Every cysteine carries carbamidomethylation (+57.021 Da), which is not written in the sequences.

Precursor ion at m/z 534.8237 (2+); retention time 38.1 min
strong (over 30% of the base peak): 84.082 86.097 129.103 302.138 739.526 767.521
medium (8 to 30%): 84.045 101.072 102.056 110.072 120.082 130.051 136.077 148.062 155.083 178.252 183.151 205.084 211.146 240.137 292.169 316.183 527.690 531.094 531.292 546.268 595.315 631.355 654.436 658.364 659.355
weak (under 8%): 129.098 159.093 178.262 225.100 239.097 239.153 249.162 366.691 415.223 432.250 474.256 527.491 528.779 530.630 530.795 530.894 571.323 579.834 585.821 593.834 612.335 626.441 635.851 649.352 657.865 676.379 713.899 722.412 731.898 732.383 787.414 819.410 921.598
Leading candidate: TAVRLLLPGE
Conf.: strong
PTMs: none
Explained intensity: 44%
Measured neutral mass: 1067.633 Da
Stretches of unproven order: T1-L6
Annotated peaks: 84.045 (E-H2O immonium) | 86.097 (L/I immonium) | 102.056 (E immonium) | 130.051 (y1-H2O) | 148.062 (y1) | 155.083 (b2-H2O) | 205.084 (y2) | 302.138 (y3) | 415.223 (y4) | 626.441 (a6) | 654.436 (b6) | 739.526 (a7) | 767.521 (b7) | 921.598 (b9)

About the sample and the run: The sample analysed here came from Homo sapiens. Experimental condition: material: cell lysate affinity pull-down; extract: anti-HA pull-down. The protease here was Glu-C. MS/MS on Orbitrap Fusion Lumos, fragmentation by HCD.